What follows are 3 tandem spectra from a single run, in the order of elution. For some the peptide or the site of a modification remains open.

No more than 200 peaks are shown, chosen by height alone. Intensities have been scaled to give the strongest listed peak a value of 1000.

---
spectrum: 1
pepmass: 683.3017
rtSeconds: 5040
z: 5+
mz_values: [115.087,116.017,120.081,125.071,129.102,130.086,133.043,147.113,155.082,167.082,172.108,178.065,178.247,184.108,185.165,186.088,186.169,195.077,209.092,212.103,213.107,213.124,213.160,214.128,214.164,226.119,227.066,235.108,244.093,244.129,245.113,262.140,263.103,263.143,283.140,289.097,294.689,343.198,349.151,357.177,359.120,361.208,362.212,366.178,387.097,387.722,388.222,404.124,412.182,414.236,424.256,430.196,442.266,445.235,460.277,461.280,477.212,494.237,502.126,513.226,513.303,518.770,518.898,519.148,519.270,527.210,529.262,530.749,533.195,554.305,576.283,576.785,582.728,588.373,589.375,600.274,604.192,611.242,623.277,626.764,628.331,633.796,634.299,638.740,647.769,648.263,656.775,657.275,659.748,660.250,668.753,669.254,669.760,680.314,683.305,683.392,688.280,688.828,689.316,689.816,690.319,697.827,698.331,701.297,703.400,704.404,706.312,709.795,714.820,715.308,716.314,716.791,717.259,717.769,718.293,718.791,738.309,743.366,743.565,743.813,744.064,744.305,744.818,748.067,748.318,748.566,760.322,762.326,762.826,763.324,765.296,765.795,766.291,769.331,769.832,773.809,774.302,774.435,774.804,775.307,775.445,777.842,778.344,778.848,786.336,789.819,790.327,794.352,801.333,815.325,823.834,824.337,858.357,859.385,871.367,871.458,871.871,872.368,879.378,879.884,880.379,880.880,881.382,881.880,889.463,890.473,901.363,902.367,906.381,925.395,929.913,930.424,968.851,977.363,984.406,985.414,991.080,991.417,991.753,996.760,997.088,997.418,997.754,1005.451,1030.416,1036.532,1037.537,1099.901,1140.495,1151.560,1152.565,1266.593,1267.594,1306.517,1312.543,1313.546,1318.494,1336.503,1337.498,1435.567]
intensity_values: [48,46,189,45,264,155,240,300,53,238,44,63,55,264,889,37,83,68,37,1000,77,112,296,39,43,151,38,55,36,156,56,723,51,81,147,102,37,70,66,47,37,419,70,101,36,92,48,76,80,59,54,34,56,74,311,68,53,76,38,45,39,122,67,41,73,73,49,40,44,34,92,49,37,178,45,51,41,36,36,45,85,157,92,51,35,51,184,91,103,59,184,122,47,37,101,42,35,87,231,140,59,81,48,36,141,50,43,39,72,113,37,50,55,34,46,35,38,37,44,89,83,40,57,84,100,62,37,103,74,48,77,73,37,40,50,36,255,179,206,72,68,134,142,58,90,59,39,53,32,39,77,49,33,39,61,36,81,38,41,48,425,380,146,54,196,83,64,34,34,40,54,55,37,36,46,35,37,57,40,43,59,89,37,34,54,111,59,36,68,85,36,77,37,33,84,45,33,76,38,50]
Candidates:
1) LVPNPGQEDADRDGVGDVC(+57.02)QDDFDADKVVDK and an aluminium ion in place of three protons (+23.958 Da), position not fixed by the fragments | high
Organism: Homo sapiens
Observed mass: 3411.472 Da
What each peak is: 147.113 [y1+]; 262.140 [y2+]; 361.208 [y3+]; 460.277 [y4+]; 588.373 [y5+]; 294.689 [y5++]; 703.400 [y6+]; 774.435 [y7+]; 387.722 [y7++]; 889.463 [y8+]; 445.235 [y8++]; 1036.532 [y9+]; 518.770 [y9++]; 1151.560 [y10+]; 576.283 [y10++]; 1266.593 [y11+]; 633.796 [y11++]; 697.827 [y12++]; 777.842 [y13++]; 518.898 [y13+++]; 213.160 [b2+]; 424.256 [b4+]; 859.385 [b8+]; 794.352 [b15++]; 880.379 [b17++]; 929.913 [b18++]; 129.102 [y1-H2O+]; 130.086 [y1-NH3+]; 244.129 [y2-H2O+]; 245.113 [y2-NH3+]; 343.198 [y3-H2O+]; 442.266 [y4-H2O+]; 871.458 [y8-H2O+]; 688.828 [y12-H2O++]; 689.316 [y12-NH3++]; 769.331 [y13-NH3++]; 871.367 [b17-H2O++]; 871.871 [b17-NH3++]; 185.165 [a2+]; 683.305 [parent^5]; 155.082 [int PG]; 184.108 [int PN-CO]; 186.088 [int GQ]; 212.103 [int PN]; 235.108 [int DF-CO]; 244.093 [int QD]; 263.103 [int DF]; 283.140 [int PGQ]; 289.097 [int C(+57.02)Q]; 359.120 [int QDD]; 366.178 [int PNPG]; 404.124 [int C(+57.02)QD]; 414.236 [int ADKV]; 430.196 [int DADK]; 494.237 [int PNPGQ]; 519.148 [int C(+57.02)QDD]; 120.081 [imm F]; 133.043 [imm C(cam)]; 186.169 [a2+ 13C]; 213.107 [int PN 13C]; 214.164 [b2+ 13C]; 263.143 [y2+ 13C]; 362.212 [y3+ 13C]; 388.222 [y7++ 13C]; 461.280 [y4+ 13C]; 519.270 [y9++ 13C]; 576.785 [y10++ 13C]; 589.375 [y5+ 13C]; 634.299 [y11++ 13C]; 689.816 [y12-NH3++ 13C]; 690.319 [y12-NH3++ 13C2]; 698.331 [y12++ 13C]; 704.404 [y6+ 13C]; 769.832 [y13-NH3++ 13C]; 778.344 [y13++ 13C]; 778.848 [y13++ 13C2]; 872.368 [b17-NH3++ 13C]; 880.880 [b17++ 13C]; 881.382 [b17++ 13C2]; 881.880 [b17++ 13C3]; 890.473 [y8+ 13C]; 1037.537 [y9+ 13C]; 1152.565 [y10+ 13C]; 1267.594 [y11+ 13C]

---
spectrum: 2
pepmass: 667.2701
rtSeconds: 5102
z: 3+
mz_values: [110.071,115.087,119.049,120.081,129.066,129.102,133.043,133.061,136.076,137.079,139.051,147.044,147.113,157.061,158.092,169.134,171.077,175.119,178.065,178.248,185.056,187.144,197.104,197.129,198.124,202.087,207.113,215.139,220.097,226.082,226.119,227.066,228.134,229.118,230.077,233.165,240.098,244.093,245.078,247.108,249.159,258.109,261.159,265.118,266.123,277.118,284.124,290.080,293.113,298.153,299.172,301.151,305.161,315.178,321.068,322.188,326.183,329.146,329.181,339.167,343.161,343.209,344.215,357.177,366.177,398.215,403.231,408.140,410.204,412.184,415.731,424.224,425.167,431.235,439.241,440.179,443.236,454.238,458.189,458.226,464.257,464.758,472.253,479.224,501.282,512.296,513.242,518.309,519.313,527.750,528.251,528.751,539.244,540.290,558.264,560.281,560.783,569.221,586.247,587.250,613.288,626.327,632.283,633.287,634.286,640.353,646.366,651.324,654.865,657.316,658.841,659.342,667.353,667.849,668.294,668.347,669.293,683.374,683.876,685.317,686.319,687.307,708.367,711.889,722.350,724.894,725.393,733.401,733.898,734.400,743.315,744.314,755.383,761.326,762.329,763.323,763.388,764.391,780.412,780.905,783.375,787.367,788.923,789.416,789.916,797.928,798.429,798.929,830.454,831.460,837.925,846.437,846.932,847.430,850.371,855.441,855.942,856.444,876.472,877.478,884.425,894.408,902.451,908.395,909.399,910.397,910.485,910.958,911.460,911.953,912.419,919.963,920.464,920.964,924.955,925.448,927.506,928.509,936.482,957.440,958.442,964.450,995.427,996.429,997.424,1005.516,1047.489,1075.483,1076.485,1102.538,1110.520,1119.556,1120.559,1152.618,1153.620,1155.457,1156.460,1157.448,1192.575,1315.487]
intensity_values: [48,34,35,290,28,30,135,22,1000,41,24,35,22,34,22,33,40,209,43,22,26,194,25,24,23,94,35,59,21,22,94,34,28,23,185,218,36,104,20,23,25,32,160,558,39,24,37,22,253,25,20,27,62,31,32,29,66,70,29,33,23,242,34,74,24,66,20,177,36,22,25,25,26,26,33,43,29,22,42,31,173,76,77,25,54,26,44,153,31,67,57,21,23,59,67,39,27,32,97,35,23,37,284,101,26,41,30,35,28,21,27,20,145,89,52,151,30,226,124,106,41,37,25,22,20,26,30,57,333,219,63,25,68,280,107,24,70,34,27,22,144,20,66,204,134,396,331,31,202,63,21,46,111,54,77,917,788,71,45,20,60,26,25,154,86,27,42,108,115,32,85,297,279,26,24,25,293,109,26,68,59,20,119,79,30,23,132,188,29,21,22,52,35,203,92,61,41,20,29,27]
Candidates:
1) NN(+0.98)VEQVC(+57.02)C(+57.02)SFEC(+57.02)Q(+0.98)PAR | low
2) N(+0.98)NVEQVC(+57.02)C(+57.02)SFEC(+57.02)Q(+0.98)PAR | low
Organism: Homo sapiens
Observed mass: 1998.788 Da
What each peak is (top candidate): 175.119 [y1+]; 343.209 [y3+]; 472.253 [y4+]; 632.283 [y5+]; 761.326 [y6+]; 908.395 [y7+]; 995.427 [y8+]; 1155.457 [y9+]; 1315.487 [y10+]; 230.077 [b2+]; 329.146 [b3+]; 458.189 [b4+]; 586.247 [b5+]; 685.317 [b6+]; 158.092 [y1-NH3+]; 326.183 [y3-NH3+]; 454.238 [y4-H2O+]; 743.315 [y6-H2O+]; 440.179 [b4-H2O+]; 569.221 [b5-NH3+]; 301.151 [a3+]; 657.316 [a6+]; 339.167 [int VEQ-H2O]; 357.177 [int VEQ]; 120.081 [imm F]; 133.043 [imm C(cam)]; 344.215 [y3+ 13C]; 587.250 [b5+ 13C]; 633.287 [y5+ 13C]; 634.286 [y5+ 13C2]; 686.319 [b6+ 13C]; 744.314 [y6-H2O+ 13C]; 762.329 [y6+ 13C]; 909.399 [y7+ 13C]; 910.397 [y7+ 13C2]; 996.429 [y8+ 13C]; 997.424 [y8+ 13C2]; 1156.460 [y9+ 13C]

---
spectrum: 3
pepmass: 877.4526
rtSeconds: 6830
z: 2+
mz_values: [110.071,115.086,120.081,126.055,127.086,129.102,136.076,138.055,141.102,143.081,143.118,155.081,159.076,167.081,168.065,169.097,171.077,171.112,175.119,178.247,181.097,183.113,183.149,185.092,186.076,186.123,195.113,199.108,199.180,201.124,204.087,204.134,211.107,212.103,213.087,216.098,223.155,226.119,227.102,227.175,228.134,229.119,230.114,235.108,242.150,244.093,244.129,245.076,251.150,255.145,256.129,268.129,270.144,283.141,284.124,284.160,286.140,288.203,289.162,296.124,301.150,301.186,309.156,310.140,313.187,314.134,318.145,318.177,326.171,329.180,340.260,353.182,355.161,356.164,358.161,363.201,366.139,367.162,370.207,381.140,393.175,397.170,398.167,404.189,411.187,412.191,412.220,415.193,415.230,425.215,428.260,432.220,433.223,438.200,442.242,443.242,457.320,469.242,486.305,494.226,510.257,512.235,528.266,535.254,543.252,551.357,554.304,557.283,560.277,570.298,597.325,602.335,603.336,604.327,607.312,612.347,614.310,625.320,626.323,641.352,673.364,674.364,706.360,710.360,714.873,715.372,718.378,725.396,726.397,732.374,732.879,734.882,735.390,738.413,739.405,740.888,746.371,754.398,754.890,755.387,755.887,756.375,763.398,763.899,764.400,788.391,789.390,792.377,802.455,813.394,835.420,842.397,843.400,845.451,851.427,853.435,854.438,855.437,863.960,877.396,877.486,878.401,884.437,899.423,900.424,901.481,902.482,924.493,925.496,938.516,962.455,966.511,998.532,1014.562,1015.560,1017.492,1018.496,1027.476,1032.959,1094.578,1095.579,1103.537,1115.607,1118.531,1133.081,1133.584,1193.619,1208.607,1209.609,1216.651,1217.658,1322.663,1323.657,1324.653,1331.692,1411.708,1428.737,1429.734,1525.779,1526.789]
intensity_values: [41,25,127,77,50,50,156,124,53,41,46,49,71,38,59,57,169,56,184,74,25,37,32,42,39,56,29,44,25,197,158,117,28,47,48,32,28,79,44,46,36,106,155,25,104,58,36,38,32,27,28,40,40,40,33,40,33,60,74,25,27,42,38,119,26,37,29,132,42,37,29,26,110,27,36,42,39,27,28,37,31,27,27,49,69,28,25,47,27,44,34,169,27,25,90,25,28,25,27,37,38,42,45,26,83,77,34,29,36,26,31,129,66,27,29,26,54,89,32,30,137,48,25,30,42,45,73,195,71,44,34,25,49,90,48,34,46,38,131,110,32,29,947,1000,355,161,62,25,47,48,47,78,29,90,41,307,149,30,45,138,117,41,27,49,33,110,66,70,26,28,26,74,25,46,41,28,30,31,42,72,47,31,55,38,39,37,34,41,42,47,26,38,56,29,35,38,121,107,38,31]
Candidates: not identified
Observed mass: 1752.891 Da

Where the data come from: Species sampled: Homo sapiens. Pulverised disc tissue extracted with 4M GuHCl, ethanol precipitated, reduced/alkylated, trypsin/LysC digested, high-pH reversed-phase fractionated into 4 fractions; nanoLC C18 50 cm, Orbitrap Fusion Lumos, positive DDA, HCD, label-free MaxQuant LFQ. Conditions of this sample: material: intervertebral disc; extract: 4M guanidine hydrochloride extract, tryptic peptides; fraction: high pH reversed-phase fraction 2. The proteins had been digested by trypsin. Which instrument and fragmentation? Orbitrap Fusion Lumos and HCD.